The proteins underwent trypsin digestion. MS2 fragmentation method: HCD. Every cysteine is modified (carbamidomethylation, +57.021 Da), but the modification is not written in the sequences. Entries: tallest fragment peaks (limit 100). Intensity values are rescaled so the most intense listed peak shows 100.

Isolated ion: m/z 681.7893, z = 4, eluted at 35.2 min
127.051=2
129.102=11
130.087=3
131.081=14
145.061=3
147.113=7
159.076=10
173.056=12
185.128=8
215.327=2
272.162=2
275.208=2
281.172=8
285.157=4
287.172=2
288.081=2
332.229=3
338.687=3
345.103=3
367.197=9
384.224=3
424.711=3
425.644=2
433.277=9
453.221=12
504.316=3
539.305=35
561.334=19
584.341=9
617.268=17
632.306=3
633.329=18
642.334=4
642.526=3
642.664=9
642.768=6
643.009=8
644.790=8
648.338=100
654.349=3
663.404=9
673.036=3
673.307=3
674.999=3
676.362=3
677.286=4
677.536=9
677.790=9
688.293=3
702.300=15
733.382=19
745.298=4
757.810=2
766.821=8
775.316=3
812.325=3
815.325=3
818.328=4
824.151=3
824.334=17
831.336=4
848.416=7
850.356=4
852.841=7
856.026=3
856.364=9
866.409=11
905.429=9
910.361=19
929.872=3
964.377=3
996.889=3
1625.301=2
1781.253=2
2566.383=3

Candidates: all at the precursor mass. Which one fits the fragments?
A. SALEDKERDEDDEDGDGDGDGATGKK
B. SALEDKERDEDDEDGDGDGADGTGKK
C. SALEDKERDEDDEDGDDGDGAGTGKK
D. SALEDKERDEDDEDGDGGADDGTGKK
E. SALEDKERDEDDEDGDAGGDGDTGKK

Best fit: A

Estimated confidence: 99%
Peaks accounted for: [(129.102, "y1-18"), (130.087, "y1-17"), (131.081, "a2"), (145.061, "int DG-28"), (147.113, "y1"), (159.076, "b2"), (173.056, "int DG"), (185.128, "int AL"), (272.162, "b3"), (275.208, "y2"), (281.172, "y6^2+"), (287.172, "int TGK"), (288.081, "int DGD"), (332.229, "y3"), (338.687, "y7^2+"), (345.103, "int DGDG"), (367.197, "y8^2+"), (424.711, "y9^2+"), (433.277, "y4"), (453.221, "y10^2+"), (504.316, "y5"), (561.334, "y6"), (644.790, "b11^2+"), (676.362, "y7"), (677.286, "p-18^4+"), (677.536, "p-17^4+"), (677.790, "p-17^4+ M+1"), (702.300, "b12^2+"), (733.382, "y8"), (757.810, "b13-18^2+"), (766.821, "b13^2+"), (775.316, "y22^3+"), (815.325, "b14-18^2+"), (818.328, "y23^3+"), (824.334, "b14^2+"), (848.416, "y9"), (852.841, "b15^2+"), (856.026, "y24^3+"), (856.364, "y24^3+ M+1"), (905.429, "y10"), (910.361, "b16^2+"), (929.872, "b17-18^2+")]